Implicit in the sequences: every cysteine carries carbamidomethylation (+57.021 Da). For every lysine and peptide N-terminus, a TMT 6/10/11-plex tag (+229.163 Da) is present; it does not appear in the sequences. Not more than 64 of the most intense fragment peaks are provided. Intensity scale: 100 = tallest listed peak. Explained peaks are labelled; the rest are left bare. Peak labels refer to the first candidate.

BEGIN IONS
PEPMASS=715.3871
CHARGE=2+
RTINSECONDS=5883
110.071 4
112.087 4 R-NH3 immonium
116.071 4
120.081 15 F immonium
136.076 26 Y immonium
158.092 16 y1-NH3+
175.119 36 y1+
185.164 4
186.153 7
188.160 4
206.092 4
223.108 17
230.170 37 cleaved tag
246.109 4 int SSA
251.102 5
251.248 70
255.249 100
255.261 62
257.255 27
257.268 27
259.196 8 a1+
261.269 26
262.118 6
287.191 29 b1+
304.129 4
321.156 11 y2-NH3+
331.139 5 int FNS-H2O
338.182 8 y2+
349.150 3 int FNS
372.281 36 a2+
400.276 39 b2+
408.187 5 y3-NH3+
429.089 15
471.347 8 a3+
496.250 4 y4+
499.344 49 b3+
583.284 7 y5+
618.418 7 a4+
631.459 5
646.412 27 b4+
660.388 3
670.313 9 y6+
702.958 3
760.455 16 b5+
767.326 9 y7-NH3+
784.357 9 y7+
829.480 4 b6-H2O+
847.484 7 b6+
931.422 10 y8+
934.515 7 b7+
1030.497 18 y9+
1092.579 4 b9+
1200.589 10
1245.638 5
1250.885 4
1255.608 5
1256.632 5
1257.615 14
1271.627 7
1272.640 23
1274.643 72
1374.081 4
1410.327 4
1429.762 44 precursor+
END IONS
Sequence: GLVFNSSASYR
Posterior probability: 99%
Calculated mass: 1428.7564 Da; Protein's organism: Cyprinodon variegatus; Order not shown by the fragments: A8-S9

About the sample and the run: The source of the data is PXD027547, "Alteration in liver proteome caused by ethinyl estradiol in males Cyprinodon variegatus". The biological material was derived from Cyprinodon variegatus. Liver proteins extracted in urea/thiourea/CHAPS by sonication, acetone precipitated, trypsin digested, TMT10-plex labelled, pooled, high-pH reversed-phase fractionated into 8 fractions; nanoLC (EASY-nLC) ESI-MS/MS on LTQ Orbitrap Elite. The sample: run type: fraction series; material: liver; sex: male; TMT mix: 5 ethinyl estradiol 100 ng/L pools and 5 solvent control (DMSO) pools; time: 7 days exposure. Digestion of the proteins employed trypsin. MS instrument: LTQ Orbitrap Elite.